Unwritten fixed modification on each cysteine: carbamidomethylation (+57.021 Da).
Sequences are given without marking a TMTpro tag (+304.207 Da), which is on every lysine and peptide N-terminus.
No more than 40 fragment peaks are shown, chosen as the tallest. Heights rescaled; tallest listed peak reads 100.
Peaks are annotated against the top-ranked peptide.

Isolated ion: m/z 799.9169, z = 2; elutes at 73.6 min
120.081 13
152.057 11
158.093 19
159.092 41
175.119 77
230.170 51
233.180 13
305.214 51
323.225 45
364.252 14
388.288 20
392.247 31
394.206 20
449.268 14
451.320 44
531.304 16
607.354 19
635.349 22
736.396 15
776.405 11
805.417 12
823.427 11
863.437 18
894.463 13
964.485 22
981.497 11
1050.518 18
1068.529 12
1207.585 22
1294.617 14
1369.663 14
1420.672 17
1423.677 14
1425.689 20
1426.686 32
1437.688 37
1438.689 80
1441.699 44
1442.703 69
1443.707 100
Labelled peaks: 175.119 (y1), 531.304 (y4), 776.405 (y7), 863.437 (y8), 964.485 (y9), 1207.585 (y11), 392.247 (b1), 449.268 (b2), 635.349 (b3), 736.396 (b4), 823.427 (b5), 894.463 (b6), 981.497 (b7), 1068.529 (b8), 158.093 (y1-NH3), 805.417 (b5-H2O), 1050.518 (b8-H2O), 364.252 (a1), 607.354 (a3), 159.092 (W immonium), 305.214 (cleaved tag)
Best hit: SGWTSASSWAVR
Probability correct: 0.99
Modified residues: only the fixed ones; Formula: C65[13C]7H108N18[15N]2O21; Precursor error: +1.2 ppm; Matched intensity: 42%; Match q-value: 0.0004; Protein: MKIAA3013 protein (Scaf11, Q6ZPE9); Residues: 1184-1195; Protein's organism: Mus musculus; Measured neutral mass: 1597.819 Da

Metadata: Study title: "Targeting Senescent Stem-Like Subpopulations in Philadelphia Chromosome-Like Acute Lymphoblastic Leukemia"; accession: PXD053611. The origin of the sample is Mus musculus. Sample details: run type: fraction series; material: leukemia cells from xenograft; health: CRLF2-rearranged Ph-like B-cell acute lymphoblastic leukemia; treatment: ruxolitinib in vivo; extract: TiO2 phosphopeptide enrichment; mixed channels: ruxolitinib 0, 3, 7, 28, 56 days in two xenograft models; fraction: 19. The sample was digested using trypsin. Measured on Q Exactive HF (HCD).